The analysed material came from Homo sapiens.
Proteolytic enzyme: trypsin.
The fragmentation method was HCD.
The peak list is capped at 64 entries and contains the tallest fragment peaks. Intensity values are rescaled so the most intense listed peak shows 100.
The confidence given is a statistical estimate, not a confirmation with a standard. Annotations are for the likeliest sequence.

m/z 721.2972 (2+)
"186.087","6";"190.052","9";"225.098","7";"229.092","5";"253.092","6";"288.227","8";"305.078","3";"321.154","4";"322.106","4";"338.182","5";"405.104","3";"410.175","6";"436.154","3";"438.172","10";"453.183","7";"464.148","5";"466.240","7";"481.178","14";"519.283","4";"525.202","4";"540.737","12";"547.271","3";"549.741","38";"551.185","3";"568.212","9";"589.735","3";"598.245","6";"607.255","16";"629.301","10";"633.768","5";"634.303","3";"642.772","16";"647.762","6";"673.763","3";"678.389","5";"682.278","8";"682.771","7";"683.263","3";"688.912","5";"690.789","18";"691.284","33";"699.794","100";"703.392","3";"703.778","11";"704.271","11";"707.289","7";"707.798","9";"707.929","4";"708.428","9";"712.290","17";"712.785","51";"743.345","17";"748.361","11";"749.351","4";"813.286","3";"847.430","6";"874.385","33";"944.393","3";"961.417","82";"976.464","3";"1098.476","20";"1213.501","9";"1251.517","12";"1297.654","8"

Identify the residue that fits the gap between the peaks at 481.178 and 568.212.
Delta = 87.034; match: serine (S) (residue mass 87.032).

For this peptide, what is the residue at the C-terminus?
Arginine (R).

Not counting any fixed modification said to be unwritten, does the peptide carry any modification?
Yes, report carbamylation on the N-terminus.

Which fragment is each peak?
338.18  y2 +YR
466.24  y3 +Q
629.30  y4 +Y
743.35  y5 +N
874.39  y6 +M
961.42  y7 +S
1098.48  y8 +H
549.74  y8²⁺
1213.50  y9 +D
607.26  y9²⁺
642.77  y10²⁺ +A
229.09  b2 +(carb)-NA
481.18  b4 +DH
568.21  b5 +S
813.29  b7 +MN
321.15  y2-NH3
944.39  y7-NH3
540.74  y8-H2O²⁺
598.25  y9-H2O²⁺
633.77  y10-H2O²⁺
464.15  b4-NH3
551.19  b5-NH3
453.18  a4
712.29  precursor-H2O²⁺
712.79  precursor-NH3²⁺
225.10  internal HS
253.09  internal DH

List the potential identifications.
(carb)-NADHSMNYQYR
Assignment confidence: very strong
Not ruled out: -

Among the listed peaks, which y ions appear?
y2, y3, y4, y5, y6, y7, y8, y9 and y10.

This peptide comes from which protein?
Interleukin enhancer-binding factor 3 (ILF3, Q12906), residues 884 to 894.

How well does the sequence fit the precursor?
The deviation from the calculated m/z of 721.2993 is -2.9 ppm.